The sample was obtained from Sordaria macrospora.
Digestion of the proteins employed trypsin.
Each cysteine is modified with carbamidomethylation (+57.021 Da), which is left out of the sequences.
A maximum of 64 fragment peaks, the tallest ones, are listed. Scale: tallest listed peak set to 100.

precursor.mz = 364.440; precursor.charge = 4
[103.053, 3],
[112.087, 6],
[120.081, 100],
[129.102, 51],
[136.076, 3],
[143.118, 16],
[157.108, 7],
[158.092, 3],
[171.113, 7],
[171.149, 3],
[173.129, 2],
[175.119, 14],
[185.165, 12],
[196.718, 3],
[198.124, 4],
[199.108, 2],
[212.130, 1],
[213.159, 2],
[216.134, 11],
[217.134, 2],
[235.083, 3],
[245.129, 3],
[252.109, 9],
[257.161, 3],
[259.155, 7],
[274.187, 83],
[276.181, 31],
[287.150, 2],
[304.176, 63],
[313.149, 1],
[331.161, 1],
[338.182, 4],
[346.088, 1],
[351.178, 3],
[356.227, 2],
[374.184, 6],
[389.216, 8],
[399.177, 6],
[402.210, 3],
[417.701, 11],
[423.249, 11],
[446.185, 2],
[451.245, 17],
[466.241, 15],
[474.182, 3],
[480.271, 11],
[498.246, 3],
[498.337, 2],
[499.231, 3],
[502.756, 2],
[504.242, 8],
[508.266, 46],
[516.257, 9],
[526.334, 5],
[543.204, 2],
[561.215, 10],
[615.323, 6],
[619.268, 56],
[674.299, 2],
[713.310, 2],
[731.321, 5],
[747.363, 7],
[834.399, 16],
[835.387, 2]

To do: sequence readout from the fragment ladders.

With m/z 364.440 and charge 4+, the precursor has a neutral mass of 1453.731 Da.

Series: y; read from: C-terminus; start: water plus a proton (19.018):
y1 175.119: +156.101 = R
y2 274.187: +99.068 = V
y3 389.216: +115.029 = D
y4 504.242: +115.026 = D
y5 619.268: +115.026 = D
y6 747.363: +128.095 = K
y7 834.399: +87.036 = S
MH+ exceeds the last y ion by 620.34, corresponding to a stretch of undetermined residues

b ions in order from the N-terminus, measured from a proton (1.007):
b2 304.176: +303.169 = a gap consistent with F + R
b3 451.245: +147.069 = F
b4 508.266: +57.021 = G

The complement of y 834.399 lies 113.08 from b 508.266: L/I

Reading, N- to C-terminus: [gap 303.169]FGLSKDDDVR (unresolved stretches are given as masses). L stands for leucine or isoleucine, which have the same mass.

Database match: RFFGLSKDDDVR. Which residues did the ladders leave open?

The gap of 303.169 is RF, calculated 303.170.
Total: 1453.731 Da calculated, 1453.731 Da from the precursor.

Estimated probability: 99%
Fragment matches: imm(F) at 120.081 | y2 at 274.187 | b2 at 304.176 | y5 at 619.268 | b4 at 508.266 | a2 at 276.181 | b3 at 451.245 | y7 at 834.399 | int GL-CO at 143.118 | y1 at 175.119 | y7^2+ at 417.701 | a4 at 480.271 | a3 at 423.249 | int SK at 216.134 | y4 at 504.242 | y3 at 389.216 | y1-H2O at 157.108 | y6 at 747.363 | int GL at 171.113 | y6^2+ at 374.184 | imm(R-NH3) at 112.087 | int SK-H2O at 198.124 | int KDDD at 474.182 | y1-NH3 at 158.092 | y2-NH3 at 257.161 | int SKDD at 446.185 | b2-NH3 at 287.150 | y9^2+ at 502.756 | int SKD-H2O at 313.149 | int DDD at 346.088 | int SKD at 331.161